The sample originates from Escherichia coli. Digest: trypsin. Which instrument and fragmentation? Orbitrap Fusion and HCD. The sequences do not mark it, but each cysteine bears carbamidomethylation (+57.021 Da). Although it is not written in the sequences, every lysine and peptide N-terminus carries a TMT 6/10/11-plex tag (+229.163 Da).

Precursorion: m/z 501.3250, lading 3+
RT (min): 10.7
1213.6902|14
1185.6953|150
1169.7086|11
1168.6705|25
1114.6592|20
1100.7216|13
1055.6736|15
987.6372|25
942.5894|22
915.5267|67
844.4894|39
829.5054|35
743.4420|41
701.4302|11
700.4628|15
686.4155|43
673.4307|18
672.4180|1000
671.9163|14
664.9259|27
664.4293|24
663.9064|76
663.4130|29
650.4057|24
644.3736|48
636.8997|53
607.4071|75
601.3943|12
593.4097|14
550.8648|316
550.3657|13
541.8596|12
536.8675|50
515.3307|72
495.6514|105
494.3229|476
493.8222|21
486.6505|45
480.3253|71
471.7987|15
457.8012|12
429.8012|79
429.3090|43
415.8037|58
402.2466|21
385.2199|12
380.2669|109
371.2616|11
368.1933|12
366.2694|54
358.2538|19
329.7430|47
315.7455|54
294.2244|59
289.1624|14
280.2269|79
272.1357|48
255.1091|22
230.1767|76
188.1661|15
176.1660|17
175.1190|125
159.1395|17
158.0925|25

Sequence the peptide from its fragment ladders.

The neutral mass is 1500.953 Da for the 3+ precursor at m/z 501.3250.

y-ion ladder, read starting at the C-terminus, from H2O plus a proton (19.018):
y1 175.1190: +156.1012 = R
y2 289.1624: +114.0434 = N
y3 402.2466: +113.0842 = L/I
y4 515.3307: +113.0841 = L/I
y5 644.3736: +129.0429 = E
y6 743.4420: +99.0684 = V
y7 844.4894: +101.0474 = T
y8 915.5267: +71.0373 = A
Beyond the last y ion, up to the whole peptide (MH+): 586.43 = K(+229.16) with the terminal +229.16

b series, reading in from the N-terminus, initial value a proton (1.007):
b? 987.6372: +986.6299 = an unresolved gap
b? 1100.7216: +113.0844 = L/I
Gap from the last b ion to MH+ - H2O: 383.23 = an unresolved gap

Record: peptide KATVELLNR, matched; mass 1500.939 Da, calculated. The masses do not tell L from I, so that choice is not read from the ladders.

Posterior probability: 0.99
Peak annotations: 494.3229 = b5++ | 550.8648 = b6++ | 175.1190 = y1 | 380.2669 = b3++ | 495.6514 = prec-NH3+++ | 429.8012 = b4++ | 607.4071 = b7++ | 515.3307 = y4 | 915.5267 = y8 | 294.2244 = b1++ | 644.3736 = y5 | 272.1357 = y2-NH3 | 329.7430 = b2++ | 743.4420 = y6 | 844.4894 = y7 | 664.9259 = b8++ 13C | 987.6372 = b5 | 158.0925 = y1-NH3 | 664.4293 = b8++ | 402.2466 = y3 | 289.1624 = y2 | 1100.7216 = b6 | 385.2199 = y3-NH3 | 541.8596 = b6-H2O++ | 371.2616 = b3-H2O++